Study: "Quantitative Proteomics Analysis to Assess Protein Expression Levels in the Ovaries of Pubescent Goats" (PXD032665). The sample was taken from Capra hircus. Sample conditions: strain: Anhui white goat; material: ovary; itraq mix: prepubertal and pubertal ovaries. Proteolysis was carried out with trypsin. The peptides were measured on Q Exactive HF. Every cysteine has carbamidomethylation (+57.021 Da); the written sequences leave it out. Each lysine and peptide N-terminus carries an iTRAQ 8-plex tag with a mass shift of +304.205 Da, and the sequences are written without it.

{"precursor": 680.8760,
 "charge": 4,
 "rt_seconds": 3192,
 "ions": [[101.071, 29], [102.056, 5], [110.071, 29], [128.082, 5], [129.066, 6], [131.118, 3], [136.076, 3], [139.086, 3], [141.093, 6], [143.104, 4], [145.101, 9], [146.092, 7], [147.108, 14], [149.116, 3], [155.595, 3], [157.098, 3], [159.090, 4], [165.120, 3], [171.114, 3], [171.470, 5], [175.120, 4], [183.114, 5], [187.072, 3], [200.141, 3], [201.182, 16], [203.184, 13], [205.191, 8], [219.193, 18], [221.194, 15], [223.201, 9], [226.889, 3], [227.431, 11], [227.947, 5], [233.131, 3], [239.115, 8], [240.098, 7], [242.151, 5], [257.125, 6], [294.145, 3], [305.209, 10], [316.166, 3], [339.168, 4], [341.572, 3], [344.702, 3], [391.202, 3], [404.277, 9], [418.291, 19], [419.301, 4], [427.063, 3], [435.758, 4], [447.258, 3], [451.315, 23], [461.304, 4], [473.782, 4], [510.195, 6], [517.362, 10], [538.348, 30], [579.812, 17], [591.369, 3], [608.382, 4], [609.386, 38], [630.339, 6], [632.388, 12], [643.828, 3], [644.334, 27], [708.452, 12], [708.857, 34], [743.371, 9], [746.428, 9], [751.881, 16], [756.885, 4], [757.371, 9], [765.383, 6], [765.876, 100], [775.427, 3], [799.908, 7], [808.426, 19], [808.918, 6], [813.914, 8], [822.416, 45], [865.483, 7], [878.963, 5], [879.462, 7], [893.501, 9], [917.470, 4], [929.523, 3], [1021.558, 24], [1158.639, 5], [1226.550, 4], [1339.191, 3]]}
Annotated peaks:
101.07,Imm-Q
102.06,Imm-E
110.07,Imm-H
171.11,internal VA
242.15,internal LQ
257.13,internal QQ
418.29,b(1)
451.32,y(1)
473.78,y(6)-H2O++
510.20,internal HEEN
517.36,b(2)
538.35,y(2)
579.81,b(7)++
591.37,y(3)-H2O
609.39,y(3)
632.39,b(3)
644.33,b(8)++
708.45,y(4)
708.86,b(9)++
746.43,b(4)
757.37,b(10)-NH3++
765.88,b(10)++
813.91,b(11)-NH3++
822.42,b(11)++
878.96,b(12)++
879.46,b(12)++ iso1
893.50,b(5)
1021.56,b(6)
Putative peptide: LVDNFQHEENLLQQVASK [99%]
Mods: only the fixed ones
Molecular formula: C106[13C]14H194N32[15N]2O37
Theoretical neutral mass: 2719.4755 Da
Precursor error: -0.2 ppm
Intensity explained: 58%
Cleavages seen: 16 of 17
Observed mass: 2719.475 Da
Stretches of unproven order: none